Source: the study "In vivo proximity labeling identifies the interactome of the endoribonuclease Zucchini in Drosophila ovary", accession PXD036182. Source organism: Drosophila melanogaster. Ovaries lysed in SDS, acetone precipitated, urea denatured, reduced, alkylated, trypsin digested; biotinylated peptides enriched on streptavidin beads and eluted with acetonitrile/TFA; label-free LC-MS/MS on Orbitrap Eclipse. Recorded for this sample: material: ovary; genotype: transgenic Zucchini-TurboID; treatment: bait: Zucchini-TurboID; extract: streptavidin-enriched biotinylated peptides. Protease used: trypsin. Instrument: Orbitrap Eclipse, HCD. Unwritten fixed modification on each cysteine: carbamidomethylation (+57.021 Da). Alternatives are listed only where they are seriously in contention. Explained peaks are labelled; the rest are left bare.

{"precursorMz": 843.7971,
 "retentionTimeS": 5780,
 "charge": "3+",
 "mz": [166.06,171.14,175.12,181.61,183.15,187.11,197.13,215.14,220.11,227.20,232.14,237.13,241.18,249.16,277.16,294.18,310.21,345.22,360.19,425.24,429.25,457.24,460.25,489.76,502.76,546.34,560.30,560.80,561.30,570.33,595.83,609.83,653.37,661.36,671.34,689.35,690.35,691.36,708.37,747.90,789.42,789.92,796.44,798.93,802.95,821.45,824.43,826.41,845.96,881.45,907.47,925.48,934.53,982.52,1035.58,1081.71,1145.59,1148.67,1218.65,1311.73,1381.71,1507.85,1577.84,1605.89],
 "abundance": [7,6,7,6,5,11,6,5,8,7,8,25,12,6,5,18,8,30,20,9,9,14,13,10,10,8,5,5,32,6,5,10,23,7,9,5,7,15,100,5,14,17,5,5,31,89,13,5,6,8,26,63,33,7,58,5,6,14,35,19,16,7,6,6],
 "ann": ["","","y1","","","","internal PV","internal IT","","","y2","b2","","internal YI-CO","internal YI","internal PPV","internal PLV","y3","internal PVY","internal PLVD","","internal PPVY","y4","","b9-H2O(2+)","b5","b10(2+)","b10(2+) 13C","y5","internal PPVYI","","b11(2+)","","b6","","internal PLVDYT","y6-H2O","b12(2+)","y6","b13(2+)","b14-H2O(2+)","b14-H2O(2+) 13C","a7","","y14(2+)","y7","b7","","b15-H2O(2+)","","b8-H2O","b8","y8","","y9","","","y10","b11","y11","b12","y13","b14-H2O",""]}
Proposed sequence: VHPLVDYTPPVYITLLFTDLGR, 99%
PTMs: none | Formula: C121H185N27O32 | Calculated mass: 2528.3679 Da | Mass error: +0.6 ppm | Matched intensity: 84% | Measured neutral mass: 2528.369 Da | Order not shown by the fragments: V1-H2, P3-V5